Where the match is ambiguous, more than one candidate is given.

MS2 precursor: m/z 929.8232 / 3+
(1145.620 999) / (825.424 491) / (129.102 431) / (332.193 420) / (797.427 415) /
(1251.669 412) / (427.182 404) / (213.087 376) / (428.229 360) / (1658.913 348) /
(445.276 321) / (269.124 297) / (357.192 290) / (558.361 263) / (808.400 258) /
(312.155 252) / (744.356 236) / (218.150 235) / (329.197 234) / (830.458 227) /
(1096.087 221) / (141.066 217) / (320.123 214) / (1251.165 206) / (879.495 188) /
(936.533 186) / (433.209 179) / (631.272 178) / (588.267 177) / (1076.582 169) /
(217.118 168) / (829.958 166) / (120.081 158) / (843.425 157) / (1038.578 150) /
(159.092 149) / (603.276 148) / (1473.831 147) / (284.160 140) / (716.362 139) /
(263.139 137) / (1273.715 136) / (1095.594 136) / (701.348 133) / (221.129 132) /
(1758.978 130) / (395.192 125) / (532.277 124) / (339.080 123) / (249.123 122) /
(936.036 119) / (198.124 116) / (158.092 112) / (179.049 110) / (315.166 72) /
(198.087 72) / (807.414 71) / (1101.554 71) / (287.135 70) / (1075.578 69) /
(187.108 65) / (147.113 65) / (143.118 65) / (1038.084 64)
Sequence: ASQPDVDGFLVGGASLKPEFVDIINAK, probability 0.99
Modifications: none
Molecular formula: C126H199N31O40
Monoisotopic mass: 2786.4491 Da
Matched intensity: 59%
Bond coverage: 14 of 26
Taxon: Homo sapiens
Measured neutral mass: 2786.448 Da
Termini: one end was not made by the enzyme
Matched peaks:
147.11 y1
218.15 y2
332.19 y3
445.28 y4
558.36 y5
1145.62 y10
1273.72 y11
1473.83 y13
1658.91 y16
829.96 y16++
879.50 y17++
936.04 y18++
1038.08 y20++
1095.59 y21++
1251.17 y24++
287.14 b3
129.10 y1-H2O
315.17 y3-NH3
141.07 b2-H2O
269.12 b3-H2O
312.16 int PDV
320.12 int DGF
427.18 int PDVD
433.21 int DGFL
588.27 int PEFVD
631.27 int PDVDGF
701.35 int PEFVDI
120.08 immonium F
830.46 y16++ isotope
936.53 y18++ isotope
1038.58 y20++ isotope
1096.09 y21++ isotope
1251.67 y24++ isotope

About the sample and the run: Sample organism: Homo sapiens. The sample: material: sputum. Proteolysis was carried out with trypsin. Acquisition was done on Q Exactive HF.